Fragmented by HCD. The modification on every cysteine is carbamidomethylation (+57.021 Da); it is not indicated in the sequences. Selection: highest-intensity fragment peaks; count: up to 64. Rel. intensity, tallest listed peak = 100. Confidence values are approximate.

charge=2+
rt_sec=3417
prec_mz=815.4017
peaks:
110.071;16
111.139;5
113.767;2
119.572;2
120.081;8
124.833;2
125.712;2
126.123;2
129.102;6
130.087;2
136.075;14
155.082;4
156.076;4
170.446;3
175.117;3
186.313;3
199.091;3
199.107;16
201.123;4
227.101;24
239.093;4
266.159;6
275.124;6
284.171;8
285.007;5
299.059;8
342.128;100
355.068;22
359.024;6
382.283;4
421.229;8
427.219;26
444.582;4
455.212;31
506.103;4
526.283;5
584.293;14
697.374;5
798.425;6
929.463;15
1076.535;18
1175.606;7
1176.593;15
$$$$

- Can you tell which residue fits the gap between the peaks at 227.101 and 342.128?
  The difference is 115.027, which corresponds to aspartate (D), residue mass 115.027.

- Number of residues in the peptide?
  The peptide has 13 residues.

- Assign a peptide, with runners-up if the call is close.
  PEDIVFMTIYHHK, 99%

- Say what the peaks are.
  110.071 imm. H
120.081 imm. F
129.102 y1-H2O
130.087 y1-NH3
136.075 imm. Y
199.107 a2
227.101 b2
266.159 y2-H2O
275.124 HH internal
284.171 y2
342.128 b3
421.229 y3
427.219 a4
455.212 b4
584.293 y4
697.374 y5
798.425 y6
929.463 y7
1076.535 y8
1175.606 y9